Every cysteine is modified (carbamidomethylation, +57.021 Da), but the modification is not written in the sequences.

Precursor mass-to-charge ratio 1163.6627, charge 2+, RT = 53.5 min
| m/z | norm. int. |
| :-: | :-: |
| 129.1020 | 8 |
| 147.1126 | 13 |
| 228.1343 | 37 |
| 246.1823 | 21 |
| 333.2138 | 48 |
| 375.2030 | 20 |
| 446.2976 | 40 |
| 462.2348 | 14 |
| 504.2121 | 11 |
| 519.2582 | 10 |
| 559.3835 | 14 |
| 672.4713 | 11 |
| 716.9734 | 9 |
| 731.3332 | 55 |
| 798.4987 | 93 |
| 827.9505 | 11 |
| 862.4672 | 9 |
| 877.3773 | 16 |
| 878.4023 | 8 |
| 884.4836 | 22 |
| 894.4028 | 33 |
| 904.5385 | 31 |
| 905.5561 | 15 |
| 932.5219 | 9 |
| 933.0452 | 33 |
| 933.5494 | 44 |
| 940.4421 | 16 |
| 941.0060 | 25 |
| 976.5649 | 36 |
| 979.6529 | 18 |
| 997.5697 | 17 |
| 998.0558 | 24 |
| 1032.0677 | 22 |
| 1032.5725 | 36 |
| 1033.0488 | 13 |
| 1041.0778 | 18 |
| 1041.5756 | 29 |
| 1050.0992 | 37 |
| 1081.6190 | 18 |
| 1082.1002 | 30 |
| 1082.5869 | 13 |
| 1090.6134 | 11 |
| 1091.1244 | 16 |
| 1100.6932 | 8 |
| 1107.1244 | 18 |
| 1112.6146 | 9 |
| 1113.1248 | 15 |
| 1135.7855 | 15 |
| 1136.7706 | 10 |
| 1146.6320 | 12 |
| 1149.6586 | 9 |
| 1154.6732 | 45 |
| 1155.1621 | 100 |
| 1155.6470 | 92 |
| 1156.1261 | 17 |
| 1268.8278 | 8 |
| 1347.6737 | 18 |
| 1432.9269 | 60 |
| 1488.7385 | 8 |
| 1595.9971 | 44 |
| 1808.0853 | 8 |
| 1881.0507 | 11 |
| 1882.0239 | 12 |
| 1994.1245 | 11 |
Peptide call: INFSGPDYPSIRPPILILSVK (very strong, 99%)
PTMs: none
Elemental formula: C110H176N26O29
Explained intensity: 76%
Bonds covered: 14 of 20
Precursor neutral mass: 2325.311 Da
Peak assignments:
147.1126,y1
246.1823,y2
333.2138,y3
446.2976,y4
559.3835,y5
672.4713,y6
979.6529,y9
1432.9269,y13
716.9734,y13^2+
1595.9971,y14
798.4987,y14^2+
1808.0853,y16
904.5385,y16^2+
933.0452,y17^2+
976.5649,y18^2+
1050.0992,y19^2+
1107.1244,y20^2+
228.1343,b2
375.2030,b3
462.2348,b4
519.2582,b5
731.3332,b7
894.4028,b8
1347.6737,b12
884.4836,b16^2+
1881.0507,b17
1994.1245,b18
997.5697,b18^2+
1041.0778,b19^2+
1090.6134,b20^2+
129.1020,y1-H2O
1041.5756,y19-NH3^2+
877.3773,b8-NH3
1032.0677,b19-H2O^2+
1032.5725,b19-NH3^2+
1081.6190,b20-H2O^2+
1082.1002,b20-NH3^2+
1154.6732,p-H2O^2+
1155.1621,p-NH3^2+
933.5494,y17^2+ isotope
1091.1244,b20^2+ isotope

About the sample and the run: Fragmentation method: HCD. Source: synthetic peptides.